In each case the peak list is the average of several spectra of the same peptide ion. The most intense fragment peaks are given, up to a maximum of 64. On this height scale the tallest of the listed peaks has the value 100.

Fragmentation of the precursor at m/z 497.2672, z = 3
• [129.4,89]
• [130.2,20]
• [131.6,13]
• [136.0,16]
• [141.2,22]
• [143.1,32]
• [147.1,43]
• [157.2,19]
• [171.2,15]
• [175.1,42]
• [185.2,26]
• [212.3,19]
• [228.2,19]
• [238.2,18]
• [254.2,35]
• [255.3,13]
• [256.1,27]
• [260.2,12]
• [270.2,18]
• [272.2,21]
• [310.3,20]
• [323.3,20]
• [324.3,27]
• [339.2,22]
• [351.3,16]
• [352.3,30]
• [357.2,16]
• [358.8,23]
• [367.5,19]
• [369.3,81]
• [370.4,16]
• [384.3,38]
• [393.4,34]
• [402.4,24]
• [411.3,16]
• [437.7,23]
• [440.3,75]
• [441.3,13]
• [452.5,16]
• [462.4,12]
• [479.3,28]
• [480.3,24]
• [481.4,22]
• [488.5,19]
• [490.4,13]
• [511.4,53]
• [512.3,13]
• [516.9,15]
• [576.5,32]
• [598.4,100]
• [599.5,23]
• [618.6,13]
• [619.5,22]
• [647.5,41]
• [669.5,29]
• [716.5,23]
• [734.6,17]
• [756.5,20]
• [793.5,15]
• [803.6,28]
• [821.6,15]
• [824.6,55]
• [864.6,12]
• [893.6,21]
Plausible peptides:
- PRPPAGASSASAAPPR: almost certain, 99%
Modified residues: none | Formula: C63H104N22O20 | Theoretical neutral mass: 1488.7797 Da | Bond coverage: 13 of 15
Explained peaks:
175.1	y1 +R
272.2	y2 +P
369.3	y3 +P
185.2	y3 2+
440.3	y4 +A
511.4	y5 +A
598.4	y6 +S
669.5	y7 +A
756.5	y8 +S
254.2	b2 +PR
351.3	b3 +P
260.2	b5 2+ +PA
576.5	b6 +G
647.5	b7 +A
324.3	b7 2+
821.6	b9 +SS
411.3	b9 2+
490.4	b11 2+ +AS
157.2	y1-H2O
352.3	y3-NH3
358.8	b8-H2O 2+
516.9	b12-H2O 2+
323.3	a3
370.4	y3 M+1
441.3	y4 M+1
512.3	y5 M+1
599.5	y6 M+1

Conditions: The sample originates from Zea mays. Fragmentation was carried out by HCD. Low-resolution MS/MS; allow 0.5 m/z on fragment masses.